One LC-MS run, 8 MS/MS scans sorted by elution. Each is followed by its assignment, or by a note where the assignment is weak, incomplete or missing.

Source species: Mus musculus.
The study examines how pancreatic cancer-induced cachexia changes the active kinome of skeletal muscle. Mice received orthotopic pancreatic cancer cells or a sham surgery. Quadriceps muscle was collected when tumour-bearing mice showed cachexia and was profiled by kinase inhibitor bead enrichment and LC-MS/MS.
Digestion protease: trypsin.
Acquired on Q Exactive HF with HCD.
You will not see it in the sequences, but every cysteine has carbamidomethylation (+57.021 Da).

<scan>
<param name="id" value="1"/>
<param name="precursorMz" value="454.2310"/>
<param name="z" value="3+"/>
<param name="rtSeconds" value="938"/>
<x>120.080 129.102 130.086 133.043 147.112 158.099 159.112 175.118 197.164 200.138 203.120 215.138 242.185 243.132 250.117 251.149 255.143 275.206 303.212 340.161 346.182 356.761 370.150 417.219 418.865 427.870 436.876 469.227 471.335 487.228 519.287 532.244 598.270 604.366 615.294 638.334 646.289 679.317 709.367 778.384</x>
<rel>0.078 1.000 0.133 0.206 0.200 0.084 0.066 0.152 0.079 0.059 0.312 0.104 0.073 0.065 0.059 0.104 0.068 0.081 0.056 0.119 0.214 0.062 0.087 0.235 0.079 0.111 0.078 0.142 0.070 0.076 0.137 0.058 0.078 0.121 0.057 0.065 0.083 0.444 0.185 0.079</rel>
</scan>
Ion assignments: 147.112 y1, 275.206 y2, 604.366 y5, 242.185 b2, 129.102 y1-18, 130.086 y1-17, 487.228 y8-17^2, 133.043 immonium C(cam)
Peptide call: KLED(-18.01)ECSELKK (15%); else KLEDE(-18.01)CSELKK (10%); else KLEDECS(-18.01)ELKK (5%)

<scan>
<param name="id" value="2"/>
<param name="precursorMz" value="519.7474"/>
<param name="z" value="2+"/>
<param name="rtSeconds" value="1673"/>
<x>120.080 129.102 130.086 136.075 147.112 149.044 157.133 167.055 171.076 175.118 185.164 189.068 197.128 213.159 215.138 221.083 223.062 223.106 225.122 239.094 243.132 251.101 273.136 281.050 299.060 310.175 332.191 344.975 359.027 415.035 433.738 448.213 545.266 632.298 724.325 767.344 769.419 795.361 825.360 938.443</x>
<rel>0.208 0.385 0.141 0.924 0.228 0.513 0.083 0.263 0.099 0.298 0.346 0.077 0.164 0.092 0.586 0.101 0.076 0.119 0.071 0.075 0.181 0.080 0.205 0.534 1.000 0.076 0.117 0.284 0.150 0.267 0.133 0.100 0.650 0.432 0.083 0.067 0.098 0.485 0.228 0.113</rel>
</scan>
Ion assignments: 175.118 y1, 448.213 y4, 545.266 y5, 273.136 y5^2, 632.298 y6, 795.361 y7, 243.132 b2, 225.122 b2-18, 215.138 a2, 136.075 immonium Y
Peptide call: ELYSPSGER picked at isotope +1 (99%)
Modified residues: none | Cleavages seen: 5 of 8

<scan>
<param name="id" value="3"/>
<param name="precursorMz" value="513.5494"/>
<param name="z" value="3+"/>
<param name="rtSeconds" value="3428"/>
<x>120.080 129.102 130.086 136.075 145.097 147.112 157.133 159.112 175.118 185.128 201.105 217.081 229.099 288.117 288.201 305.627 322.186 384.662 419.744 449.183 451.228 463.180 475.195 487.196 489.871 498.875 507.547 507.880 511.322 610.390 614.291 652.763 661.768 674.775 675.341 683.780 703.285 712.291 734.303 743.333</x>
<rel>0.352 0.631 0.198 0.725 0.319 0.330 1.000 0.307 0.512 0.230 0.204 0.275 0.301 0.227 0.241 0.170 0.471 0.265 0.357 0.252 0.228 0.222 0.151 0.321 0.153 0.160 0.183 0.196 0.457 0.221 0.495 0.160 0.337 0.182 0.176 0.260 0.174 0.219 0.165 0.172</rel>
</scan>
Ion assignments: 175.118 y1, 322.186 y2, 451.228 y3, 614.291 y4, 743.333 y5, 683.780 y11^2, 734.303 y12^2, 489.871 y12^3, 674.775 y11-18^2, 145.097 a2, 507.547 precursor-18^3, 507.880 precursor-17^3, 288.117 int(GTE), 120.080 immonium F, 136.075 immonium Y
Peptide call: ATGLQEGTEYEFR + a calcium ion in place of two protons (+37.947 Da) (site open) (90%)

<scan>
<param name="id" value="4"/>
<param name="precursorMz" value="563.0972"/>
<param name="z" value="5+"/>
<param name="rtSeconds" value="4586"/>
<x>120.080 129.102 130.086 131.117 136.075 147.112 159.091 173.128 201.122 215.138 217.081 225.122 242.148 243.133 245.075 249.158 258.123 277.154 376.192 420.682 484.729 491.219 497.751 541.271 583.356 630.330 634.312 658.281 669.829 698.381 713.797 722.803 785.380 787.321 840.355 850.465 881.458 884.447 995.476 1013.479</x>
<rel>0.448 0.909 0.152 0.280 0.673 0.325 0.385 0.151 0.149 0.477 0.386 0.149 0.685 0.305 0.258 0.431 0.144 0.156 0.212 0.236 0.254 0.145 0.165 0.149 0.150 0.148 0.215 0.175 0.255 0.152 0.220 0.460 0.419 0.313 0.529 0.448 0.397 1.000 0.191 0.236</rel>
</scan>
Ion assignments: 376.192 y4, 491.219 y5, 840.355 y8, 420.682 y8^2, 484.729 y9^2, 541.271 y10^2, 634.312 y11^2, 669.829 y12^2, 583.356 b5, 698.381 b6, 630.330 b12^2, 159.091 immonium W
Peptide call: RLDVVDTSKSSAVLAWLKPDHDGGSR picked at isotope +2 (90%)
Modified residues: none | Cleavages seen: 10 of 25

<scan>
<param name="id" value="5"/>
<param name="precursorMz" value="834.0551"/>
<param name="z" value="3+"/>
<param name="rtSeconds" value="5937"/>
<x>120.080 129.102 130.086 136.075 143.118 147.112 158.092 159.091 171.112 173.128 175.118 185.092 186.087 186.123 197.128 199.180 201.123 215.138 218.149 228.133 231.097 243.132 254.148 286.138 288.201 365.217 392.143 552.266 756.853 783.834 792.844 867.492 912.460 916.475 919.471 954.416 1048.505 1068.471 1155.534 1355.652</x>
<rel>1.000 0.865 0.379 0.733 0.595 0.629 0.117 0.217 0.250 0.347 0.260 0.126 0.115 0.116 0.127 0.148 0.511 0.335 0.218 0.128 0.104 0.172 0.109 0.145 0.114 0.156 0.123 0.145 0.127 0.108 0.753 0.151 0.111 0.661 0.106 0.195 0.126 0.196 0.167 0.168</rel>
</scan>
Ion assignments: 147.112 y1, 218.149 y2, 365.217 y3, 916.475 y8, 171.112 b2, 129.102 y1-18, 130.086 y1-17, 201.123 y2-17, 254.148 b3-18, 143.118 a2, 197.128 int(LT-18), 215.138 int(LT), 231.097 int(TE), 552.266 int(PPEVE), 120.080 immonium F
Peptide call: GLTEQQTQFTSLPDPPEVEFAK + a potassium ion in place of a proton (+37.956 Da) (site open) (40%)

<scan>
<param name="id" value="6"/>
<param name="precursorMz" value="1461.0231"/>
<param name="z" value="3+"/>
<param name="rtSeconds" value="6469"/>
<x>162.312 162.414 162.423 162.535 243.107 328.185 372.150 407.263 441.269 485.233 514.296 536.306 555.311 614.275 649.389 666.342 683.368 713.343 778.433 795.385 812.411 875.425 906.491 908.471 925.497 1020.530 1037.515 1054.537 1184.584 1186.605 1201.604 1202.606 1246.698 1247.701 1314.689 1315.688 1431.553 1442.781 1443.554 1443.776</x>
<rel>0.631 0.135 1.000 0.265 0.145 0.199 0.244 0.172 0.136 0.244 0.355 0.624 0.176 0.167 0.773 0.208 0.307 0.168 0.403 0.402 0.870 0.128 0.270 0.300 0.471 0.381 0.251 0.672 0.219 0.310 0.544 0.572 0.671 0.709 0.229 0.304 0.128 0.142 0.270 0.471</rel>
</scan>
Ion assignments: 514.296 y5, 875.425 y8, 1186.605 y11
Peptide call: TTEYVVSNLKP(+15.99)GVNYYFQVSAVNCAGQGEPITMTEPAQAK picked at isotope +3 (15%); else TTEYVVSNLKPGVNYYFQVSAVNCAGQGEP(+15.99)ITMTEPAQAK picked at isotope +3 (10%); else TTEYVVSNLKPGVN(+0.98)YYFQVSAVNCAGQGEPITM(+15.99)TEPAQAK picked at isotope +2 (10%); else TTEYVVSNLKPGVNYYFQVSAVN(+0.98)CAGQGEPITM(+15.99)TEPAQAK picked at isotope +2 (5%)

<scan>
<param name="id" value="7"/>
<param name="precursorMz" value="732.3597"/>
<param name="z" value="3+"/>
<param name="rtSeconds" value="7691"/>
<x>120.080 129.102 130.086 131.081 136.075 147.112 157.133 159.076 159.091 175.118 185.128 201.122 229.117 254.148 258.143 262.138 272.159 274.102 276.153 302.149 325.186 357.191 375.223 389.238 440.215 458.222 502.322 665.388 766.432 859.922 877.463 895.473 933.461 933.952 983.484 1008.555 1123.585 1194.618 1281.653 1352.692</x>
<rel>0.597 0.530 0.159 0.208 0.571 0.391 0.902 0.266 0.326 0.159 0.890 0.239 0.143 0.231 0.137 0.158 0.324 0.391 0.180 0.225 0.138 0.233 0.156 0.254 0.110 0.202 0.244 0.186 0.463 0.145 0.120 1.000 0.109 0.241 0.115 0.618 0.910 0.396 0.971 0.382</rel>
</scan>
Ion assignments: 147.112 y1, 276.153 y2, 983.484 y17^2, 129.102 y1-18, 130.086 y1-17, 258.143 y2-18, 136.075 immonium Y
Peptide call: QTSPPDYLTEAELITLM(+15.99)EK (15%); else ETVFSVQNLIEGLEYEFR with a sodium ion in place of a proton (+21.982 Da); the site is not settled (15%)

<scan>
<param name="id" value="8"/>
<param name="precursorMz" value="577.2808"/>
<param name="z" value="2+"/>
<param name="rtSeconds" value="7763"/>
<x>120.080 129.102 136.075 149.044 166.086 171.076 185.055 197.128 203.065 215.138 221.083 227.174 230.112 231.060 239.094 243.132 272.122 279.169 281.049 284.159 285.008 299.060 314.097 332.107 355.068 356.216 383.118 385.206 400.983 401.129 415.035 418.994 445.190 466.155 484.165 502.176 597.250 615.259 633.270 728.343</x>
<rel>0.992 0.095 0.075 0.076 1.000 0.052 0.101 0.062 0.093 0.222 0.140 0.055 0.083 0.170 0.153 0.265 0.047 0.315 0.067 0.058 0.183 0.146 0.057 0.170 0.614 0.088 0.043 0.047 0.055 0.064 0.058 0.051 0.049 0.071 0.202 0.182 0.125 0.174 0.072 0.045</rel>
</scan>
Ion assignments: 166.086 y1, 279.169 y2, 231.060 b2, 332.107 b3, 633.270 b6, 314.097 b3-18, 401.129 b4-18, 502.176 b5-18, 615.259 b6-18, 728.343 b7-18, 203.065 a2, 197.128 int(TI-18), 215.138 int(TI), 227.174 int(IL), 243.132 int(LE), 356.216 int(ILE), 120.080 immonium F
Peptide call: DDTSTILELF (99%)
Modified residues: none | Cleavages seen: 5 of 9